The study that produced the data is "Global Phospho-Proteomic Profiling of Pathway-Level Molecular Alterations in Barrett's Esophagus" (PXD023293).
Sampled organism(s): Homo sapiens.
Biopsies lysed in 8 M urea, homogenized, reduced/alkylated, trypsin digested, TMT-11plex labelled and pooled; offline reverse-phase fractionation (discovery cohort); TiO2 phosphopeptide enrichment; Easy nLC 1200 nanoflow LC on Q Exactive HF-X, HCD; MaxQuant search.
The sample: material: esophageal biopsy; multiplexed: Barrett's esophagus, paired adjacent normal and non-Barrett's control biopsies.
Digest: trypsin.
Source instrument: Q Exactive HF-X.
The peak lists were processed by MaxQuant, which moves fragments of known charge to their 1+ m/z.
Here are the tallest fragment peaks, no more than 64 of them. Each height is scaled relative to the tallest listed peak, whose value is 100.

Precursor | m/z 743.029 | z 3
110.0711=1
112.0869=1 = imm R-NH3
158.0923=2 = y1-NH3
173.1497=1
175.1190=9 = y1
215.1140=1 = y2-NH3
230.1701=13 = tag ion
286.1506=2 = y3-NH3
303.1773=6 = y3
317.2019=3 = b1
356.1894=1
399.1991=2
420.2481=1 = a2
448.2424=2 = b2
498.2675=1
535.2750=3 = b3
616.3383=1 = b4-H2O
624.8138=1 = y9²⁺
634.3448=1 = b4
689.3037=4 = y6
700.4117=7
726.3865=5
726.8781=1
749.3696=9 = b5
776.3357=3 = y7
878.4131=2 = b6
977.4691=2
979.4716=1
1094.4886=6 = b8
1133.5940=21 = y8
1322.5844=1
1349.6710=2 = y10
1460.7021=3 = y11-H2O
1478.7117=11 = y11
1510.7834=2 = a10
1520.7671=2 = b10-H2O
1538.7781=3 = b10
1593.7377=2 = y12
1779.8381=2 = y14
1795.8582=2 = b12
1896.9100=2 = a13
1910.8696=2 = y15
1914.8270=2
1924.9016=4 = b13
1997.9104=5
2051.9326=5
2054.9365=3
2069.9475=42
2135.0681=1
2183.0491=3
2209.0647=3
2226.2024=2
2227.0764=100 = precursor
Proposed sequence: [+229.1629]-SMSVDETDK[+229.1629]SPC[+57.0215]EAGR
Certainty: 99%
PTMs: a TMT 6/10/11-plex tag on the N-terminus, a TMT 6/10/11-plex tag on K9 and carbamidomethylation on C12; Formula: C84[13C]8H153N23[15N]2O34S2; Calculated monoisotopic mass: 2226.0662 Da; Explained intensity: 72%; Backbone bonds with an ion: 13 of 15; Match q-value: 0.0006; Precursor neutral mass: 2226.065 Da; Residues whose order the peaks leave open: P11-C12, A14-G15